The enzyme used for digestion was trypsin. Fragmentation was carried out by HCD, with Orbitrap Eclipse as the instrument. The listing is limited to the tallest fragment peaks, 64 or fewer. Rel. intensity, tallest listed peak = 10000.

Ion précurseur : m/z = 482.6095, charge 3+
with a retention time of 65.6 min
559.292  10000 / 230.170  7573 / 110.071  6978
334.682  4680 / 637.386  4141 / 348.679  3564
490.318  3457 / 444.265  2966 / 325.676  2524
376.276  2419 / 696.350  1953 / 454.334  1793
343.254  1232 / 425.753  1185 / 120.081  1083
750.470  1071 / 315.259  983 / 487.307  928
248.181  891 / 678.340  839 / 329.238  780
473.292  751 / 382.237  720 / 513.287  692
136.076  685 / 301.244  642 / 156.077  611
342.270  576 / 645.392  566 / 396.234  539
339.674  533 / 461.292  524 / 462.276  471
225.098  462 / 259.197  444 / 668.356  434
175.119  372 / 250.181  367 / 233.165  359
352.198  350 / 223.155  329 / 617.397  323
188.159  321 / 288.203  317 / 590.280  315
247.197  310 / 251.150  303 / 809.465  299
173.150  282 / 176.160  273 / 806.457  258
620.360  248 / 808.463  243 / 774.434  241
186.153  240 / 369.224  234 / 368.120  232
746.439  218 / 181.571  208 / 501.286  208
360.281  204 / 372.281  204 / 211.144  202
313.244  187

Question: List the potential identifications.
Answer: [TMT6plex]-VDN[Deamidated]HLFNK[TMT6plex]
Confidence: secure

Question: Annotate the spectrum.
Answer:
b3: 559.292
tag ion: 230.170
imm(H): 110.071
y3: 637.386
b4 2+: 348.679
y2: 490.318
b2: 444.265
y1: 376.276
b4: 696.350
imm(F): 120.081
y4: 750.470
b4-H2O: 678.340
b1: 329.238
y2-NH3: 473.292
a1: 301.244
b4-H2O 2+: 339.674
a4: 668.356
int. HL-CO: 223.155
int. HL: 251.150
y3-NH3: 620.360
int. DN[Deamidated]H: 368.120

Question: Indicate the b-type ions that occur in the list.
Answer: b1, b2, b3 and b4.

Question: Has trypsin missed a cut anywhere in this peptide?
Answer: Missed sites: 0.

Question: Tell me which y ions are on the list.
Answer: y1, y2, y3 and y4.